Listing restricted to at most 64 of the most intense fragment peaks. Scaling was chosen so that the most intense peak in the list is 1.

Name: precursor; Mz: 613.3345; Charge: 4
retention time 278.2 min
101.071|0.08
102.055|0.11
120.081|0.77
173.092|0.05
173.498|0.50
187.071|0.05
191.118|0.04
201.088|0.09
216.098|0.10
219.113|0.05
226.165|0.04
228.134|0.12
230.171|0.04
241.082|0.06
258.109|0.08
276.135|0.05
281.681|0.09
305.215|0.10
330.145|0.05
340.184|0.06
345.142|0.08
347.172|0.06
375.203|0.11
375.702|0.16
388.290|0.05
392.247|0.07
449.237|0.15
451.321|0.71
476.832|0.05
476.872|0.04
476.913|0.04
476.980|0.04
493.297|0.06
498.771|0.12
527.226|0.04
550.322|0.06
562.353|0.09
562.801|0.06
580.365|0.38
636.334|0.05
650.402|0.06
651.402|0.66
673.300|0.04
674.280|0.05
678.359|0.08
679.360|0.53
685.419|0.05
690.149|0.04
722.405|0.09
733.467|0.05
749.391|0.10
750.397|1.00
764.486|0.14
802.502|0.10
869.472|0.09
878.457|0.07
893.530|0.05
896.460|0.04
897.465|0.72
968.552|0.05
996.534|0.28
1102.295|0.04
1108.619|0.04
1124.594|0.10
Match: [TMTpro]-STGEAFVQFASQEIAEK[TMTpro] 99%
PTMs: a TMTpro tag on the N-terminus and a TMTpro tag on K17
Error: +4.2 ppm
Intensity explained: 76%
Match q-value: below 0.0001
Precursor neutral mass: 2449.309 Da
Order not shown by the fragments: F9-A10, S11-Q12
Peak annotations: 101.071 -> immonium Q, 102.055 -> immonium E, 120.081 -> immonium F, 173.092 -> internal EA-CO, 187.071 -> internal GE, 191.118 -> internal AF-CO, 201.088 -> internal EA, 216.098 -> internal SQ, 219.113 -> internal AF, 226.165 -> y1²⁺, 228.134 -> internal VQ, 258.109 -> internal QE, 276.135 -> internal QF, 281.681 -> y2-H2O²⁺, 305.215 -> cleaved tag, 345.142 -> internal SQE, 347.172 -> internal QFA, 375.203 -> internal FVQ, 392.247 -> b1, 451.321 -> y1, 493.297 -> b2, 550.322 -> b3, 562.353 -> y2-H2O, 580.365 -> y2, 651.402 -> y3, 679.360 -> b4, 722.405 -> a5, 750.397 -> b5, 764.486 -> y4, 869.472 -> a6, 893.530 -> y5, 897.465 -> b6, 996.534 -> b7, 1108.619 -> y7, 1124.594 -> b8

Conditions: Origin (species): Mus musculus. The protein sample was treated with trypsin for digestion. Which instrument and fragmentation? Orbitrap Fusion and HCD.